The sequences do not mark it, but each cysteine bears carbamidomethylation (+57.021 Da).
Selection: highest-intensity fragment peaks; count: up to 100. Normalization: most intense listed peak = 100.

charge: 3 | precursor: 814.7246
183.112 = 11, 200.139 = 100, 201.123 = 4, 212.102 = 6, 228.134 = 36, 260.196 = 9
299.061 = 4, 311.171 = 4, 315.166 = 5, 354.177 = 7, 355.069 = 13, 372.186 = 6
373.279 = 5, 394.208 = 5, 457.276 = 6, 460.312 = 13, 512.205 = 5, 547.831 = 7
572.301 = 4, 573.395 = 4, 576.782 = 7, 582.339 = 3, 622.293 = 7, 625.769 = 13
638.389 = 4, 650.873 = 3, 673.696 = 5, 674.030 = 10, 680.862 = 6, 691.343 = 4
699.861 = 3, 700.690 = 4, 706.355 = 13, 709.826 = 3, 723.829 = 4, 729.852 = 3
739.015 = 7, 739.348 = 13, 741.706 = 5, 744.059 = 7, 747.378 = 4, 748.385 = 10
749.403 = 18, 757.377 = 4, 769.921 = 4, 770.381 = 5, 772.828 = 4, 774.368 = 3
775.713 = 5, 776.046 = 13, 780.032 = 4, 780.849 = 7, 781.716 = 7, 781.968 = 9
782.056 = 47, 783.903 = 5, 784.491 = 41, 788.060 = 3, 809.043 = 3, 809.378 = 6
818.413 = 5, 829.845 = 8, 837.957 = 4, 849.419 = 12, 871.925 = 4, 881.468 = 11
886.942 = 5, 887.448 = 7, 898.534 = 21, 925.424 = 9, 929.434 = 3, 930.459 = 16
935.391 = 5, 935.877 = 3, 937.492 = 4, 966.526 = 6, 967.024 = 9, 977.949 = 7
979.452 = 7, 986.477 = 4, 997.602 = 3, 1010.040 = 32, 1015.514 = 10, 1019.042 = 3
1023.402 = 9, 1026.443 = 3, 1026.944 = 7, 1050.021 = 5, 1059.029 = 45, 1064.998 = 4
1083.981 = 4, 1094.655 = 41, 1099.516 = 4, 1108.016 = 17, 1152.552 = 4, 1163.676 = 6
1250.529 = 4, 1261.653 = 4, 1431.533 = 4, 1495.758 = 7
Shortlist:
- NISGISHS(+79.97)APHS(+79.97)PVNPNISLIK, 0.98
Precursor mass error: +0.6 ppm | Cleavages seen: 17 of 21
Fragment assignments:
200.139: a2
782.056: precursor-H3PO4^3+
1059.029: y20-H3PO4^2+
1094.655: y10
784.491: y7
228.134: b2
898.534: y8
1108.016: y20^2+
930.459: y17-H3PO4^2+
625.769: b12-H3PO4^2+
460.312: y4
739.348: y20^3+ isotope
849.419: b9-H3PO4
183.112: internal-IS-H2O
748.385: y13^2+
1015.514: y19-H3PO4^2+
260.196: y2
829.845: b15^2+
979.452: y17^2+
354.177: b4-H2O
887.448: y16-H3PO4^2+ isotope
780.849: b15-H3PO4^2+
547.831: y10^2+
739.015: y20^3+
1495.758: y13
372.186: b4
1163.676: y11-H3PO4
212.102: internal-NP
809.378: precursor-NH3^3+ isotope
935.391: b17^2+
818.413: y15-H3PO4^2+
886.942: y16-H3PO4^2+
373.279: y3
315.166: b3
783.903: y14^2+
573.395: y5
311.171: internal-PVN
723.829: b14-H3PO4^2+
1250.529: b12-H3PO4
201.123: internal-IS
1261.653: y11
572.301: b6
638.389: internal-PNISLI
650.873: y12-H3PO4^2+
1026.443: b10-H2O
699.861: y12^2+
997.602: y9
809.043: precursor-NH3^3+
582.339: y11-H3PO4^2+

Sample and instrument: Species in the dataset: Saccharomyces cerevisiae and Homo sapiens. Sample conditions: extract: phosphopeptides (Fe(III)-IMAC enrichment). Instrument for these spectra: Orbitrap Fusion Lumos.